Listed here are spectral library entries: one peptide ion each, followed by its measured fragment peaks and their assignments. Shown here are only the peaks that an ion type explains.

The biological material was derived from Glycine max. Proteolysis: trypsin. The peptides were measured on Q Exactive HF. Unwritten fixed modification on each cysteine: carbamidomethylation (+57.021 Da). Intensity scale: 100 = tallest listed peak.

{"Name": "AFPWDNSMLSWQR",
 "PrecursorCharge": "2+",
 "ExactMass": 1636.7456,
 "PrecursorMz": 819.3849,
 "m_z": [120.081,159.092,175.119,191.117,303.178,399.168,576.289,689.374,907.443,1004.469,1021.495,1136.520,1322.602,1419.649],
 "int": [97,66,71,20,13,43,39,42,33,14,44,100,37,32],
 "ion": ["imm. F","imm. W","y(1)","a(2)","y(2)","internal PWD","y(4)","y(5)","y(7)","y(8)-NH3","y(8)","y(9)","y(10)","y(11)"]}
Confidence: 90%

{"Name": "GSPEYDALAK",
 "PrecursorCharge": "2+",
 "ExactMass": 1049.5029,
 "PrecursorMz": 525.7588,
 "m_z": [84.045,84.081,86.097,102.055,117.066,129.102,130.086,136.075,145.061,147.113,185.128,199.107,200.140,201.123,218.150,224.103,227.102,279.097,293.113,300.155,331.233,350.134,371.193,402.270,453.731,463.217,479.175,505.192,517.297,576.230,680.359,689.315,809.402,906.453],
 "int": [15,60,74,9,45,70,51,24,33,74,7,100,13,9,61,7,95,8,4,8,13,26,6,37,53,9,8,30,20,27,82,13,68,15],
 "ion": ["imm. E-H2O","imm. K-NH3","imm. L/I","imm. E","a(2)","y(1)-H2O","y(1)-NH3","imm. Y","b(2)","y(1)","internal AL","internal PE-CO","y(2)-H2O","y(2)-NH3","y(2)","b(3)-H2O","internal PE","internal YD","internal EY","internal DAL","y(3)","internal YDA","internal DALA","y(4)","y(8)++","internal YDAL","internal EYDA","internal PEYD","y(5)","internal PEYDA","y(6)","internal PEYDAL","y(7)","y(8)"]}
Confidence: 99%

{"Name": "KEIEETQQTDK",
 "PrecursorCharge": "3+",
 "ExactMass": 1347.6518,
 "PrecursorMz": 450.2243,
 "m_z": [101.071,101.108,102.055,129.102,130.086,147.113,212.103,215.139,225.124,230.114,240.134,241.082,241.118,243.134,258.145,259.093,262.139,301.152,327.131,345.140,353.217,354.200,363.187,371.229,372.176,473.232,474.220,482.261,491.246,500.272,602.277,611.300,619.302,629.314,720.345],
 "int": [44,9,68,100,36,56,15,14,4,14,26,7,7,8,19,8,33,6,7,6,12,6,37,32,8,20,44,12,25,27,44,9,11,22,7],
 "ion": ["imm. Q","a(1)","imm. E","y(1)-H2O","y(1)-NH3","y(1)","internal TQ-H2O","internal EI-CO","internal EI-H2O","internal TQ","b(2)-H2O","internal EE-H2O","b(2)-NH3","internal EI","b(2)","internal EE","y(2)","y(5)-H2O++","internal QTD-H2O","internal QTD","b(3)-H2O","b(3)-NH3","y(3)","b(3)","internal EIE","y(4)-H2O","y(4)-NH3","b(4)-H2O","y(4)","b(4)","y(5)-NH3","b(5)-H2O","y(5)","b(5)","y(6)"]}
Confidence: 99%

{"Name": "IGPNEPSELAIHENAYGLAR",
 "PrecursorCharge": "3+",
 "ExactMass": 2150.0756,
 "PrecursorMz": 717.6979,
 "m_z": [155.081,167.081,171.113,175.119,184.108,185.092,212.103,216.097,217.082,226.082,229.131,244.092,246.156,267.108,269.124,296.124,314.134,330.166,341.145,365.181,398.167,401.206,416.261,427.218,494.225,498.255,511.253,515.757,579.324,607.816,611.340,650.361,664.360,764.403,772.394,812.405,820.922,893.447,1030.505,1143.589,1214.623,1327.705,1640.839],
 "int": [11,15,5,16,9,10,52,6,7,6,6,11,6,6,16,19,27,8,41,7,27,5,14,21,5,35,7,18,18,5,10,14,6,41,8,5,44,59,100,37,30,10,9],
 "ion": ["internal GP","internal PS-H2O","b(2)","y(1)","internal PN-CO","internal PS","internal PN","internal NE-CO","internal SE","internal NE-H2O","y(2)-NH3","internal NE","y(2)","internal HE","internal GPN","internal EPS-H2O","internal EPS","internal SEL","internal PNE","b(4)-NH3","internal GPNE","internal SELA","y(4)","internal PSEL","b(5)-NH3","internal PSELA","b(5)","y(9)++","y(5)","y(11)++","internal PSELAI","y(6)","y(12)++","y(7)","y(14)++","y(15)-NH3++","y(15)++","y(8)","y(9)","y(10)","y(11)","y(12)","y(15)"]}
Confidence: 99%

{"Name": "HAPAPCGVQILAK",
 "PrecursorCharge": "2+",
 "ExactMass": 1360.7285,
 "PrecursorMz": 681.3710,
 "m_z": [101.071,110.072,129.102,130.087,141.102,147.113,169.097,181.108,209.103,218.150,258.089,331.235,377.193,414.181,542.238,655.320,918.423,985.548,1153.639],
 "int": [3,47,14,6,9,11,9,64,100,8,2,4,4,3,7,8,2,17,23],
 "ion": ["imm. Q","imm. H","y(1)-H2O","y(1)-NH3","internal AP-CO","y(1)","internal AP","a(2)","b(2)","y(2)","internal PC","y(3)","b(4)","internal PCGV","internal PCGVQ","internal PCGVQI","b(9)","y(9)","y(11)"]}
Confidence: 99%